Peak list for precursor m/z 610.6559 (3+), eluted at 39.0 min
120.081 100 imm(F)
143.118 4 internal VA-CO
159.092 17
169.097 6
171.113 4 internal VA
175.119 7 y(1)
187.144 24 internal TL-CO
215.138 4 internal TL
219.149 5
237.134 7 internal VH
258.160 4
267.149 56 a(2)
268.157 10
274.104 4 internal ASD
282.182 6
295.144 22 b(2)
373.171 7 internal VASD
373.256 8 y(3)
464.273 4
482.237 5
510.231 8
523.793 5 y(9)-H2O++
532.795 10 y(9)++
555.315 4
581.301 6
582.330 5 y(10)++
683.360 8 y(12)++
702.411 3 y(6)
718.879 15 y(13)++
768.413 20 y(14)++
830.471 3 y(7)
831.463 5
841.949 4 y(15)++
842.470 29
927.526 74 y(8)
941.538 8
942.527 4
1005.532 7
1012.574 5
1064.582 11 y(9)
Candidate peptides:
  FFVASDVHPQTLDVVR: 0.99
Mods: none | Error: -0.7 ppm | Matched intensity: 76% | Backbone bonds with an ion: 11 of 15 | Taxon: Escherichia coli

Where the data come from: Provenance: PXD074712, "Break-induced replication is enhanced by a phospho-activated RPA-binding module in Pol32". Organisms in this study: Escherichia coli and Saccharomyces cerevisiae. Proteins were subjected to digestion with trypsin. For these measurements the instrument was Orbitrap Exploris 480 and fragmentation was done by HCD.